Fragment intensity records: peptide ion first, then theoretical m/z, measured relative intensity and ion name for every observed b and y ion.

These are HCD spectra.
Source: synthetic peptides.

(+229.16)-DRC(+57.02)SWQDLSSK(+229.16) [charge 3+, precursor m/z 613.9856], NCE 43
Ion at 251.153, int. 15 "b2^2"
Ion at 331.168, int. 8 "b3^2"
Ion at 345.197, int. 23 "b1"
Ion at 374.684, int. 10 "b4^2"
Ion at 376.276, int. 37 "y1"
Ion at 463.308, int. 50 "y2"
Ion at 467.724, int. 6 "b5^2"
Ion at 501.298, int. 10 "b2"
Ion at 531.753, int. 19 "b6^2"
Ion at 550.340, int. 77 "y3"
Ion at 589.267, int. 100 "b7^2"
Ion at 645.809, int. 5 "b8^2"
Ion at 661.329, int. 3 "b3"
Ion at 663.424, int. 39 "y4"
Ion at 689.325, int. 5 "b9^2"
Ion at 732.841, int. 2 "b10^2"
Ion at 748.361, int. 8 "b4"
Ion at 778.451, int. 19 "y5"
Ion at 934.440, int. 6 "b5"
Ion at 1062.499, int. 2 "b6"
Ion at 1177.526, int. 15 "b7"

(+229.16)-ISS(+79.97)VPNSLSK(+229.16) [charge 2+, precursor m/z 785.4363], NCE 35
Ion at 343.254, int. 68 "b1"
Ion at 376.276, int. 41 "y1"
Ion at 430.286, int. 32 "b2"
Ion at 437.763, int. 3 "y6^2"
Ion at 463.308, int. 40 "y2"
Ion at 487.298, int. 2 "y7^2"
Ion at 576.392, int. 13 "y3"
Ion at 663.424, int. 16 "y4"
Ion at 696.353, int. 1 "b4"
Ion at 777.467, int. 8 "y5"
Ion at 874.520, int. 100 "y6"
Ion at 973.588, int. 17 "y7"

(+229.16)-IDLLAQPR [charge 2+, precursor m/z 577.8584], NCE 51
Ion at 175.119, int. 18 "y1"
Ion at 272.172, int. 20 "y2"
Ion at 343.254, int. 11 "b1"
Ion at 400.230, int. 2 "y3"
Ion at 458.281, int. 100 "b2"
Ion at 471.267, int. 4 "y4"
Ion at 571.365, int. 47 "b3"
Ion at 584.352, int. 3 "y5"
Ion at 684.449, int. 18 "b4"
Ion at 697.436, int. 12 "y6"
Ion at 755.486, int. 3 "b5"
Ion at 812.462, int. 2 "y7"

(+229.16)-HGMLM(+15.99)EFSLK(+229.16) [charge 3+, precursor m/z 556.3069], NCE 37
Ion at 184.118, int. 1 "b1^2"
Ion at 212.629, int. 5 "b2^2"
Ion at 278.149, int. 16 "b3^2"
Ion at 334.691, int. 48 "b4^2"
Ion at 367.229, int. 11 "b1"
Ion at 376.276, int. 79 "y1"
Ion at 408.209, int. 50 "b5^2"
Ion at 424.251, int. 27 "b2"
Ion at 472.730, int. 18 "b6^2"
Ion at 489.360, int. 47 "y2"
Ion at 500.273, int. 7 "y6^2"
Ion at 555.291, int. 86 "b3"
Ion at 576.392, int. 100 "y3"
Ion at 668.375, int. 53 "b4"
Ion at 723.460, int. 30 "y4"
Ion at 815.411, int. 9 "b5"
Ion at 852.503, int. 17 "y5"
Ion at 944.453, int. 8 "b6"
Ion at 999.538, int. 1 "y6"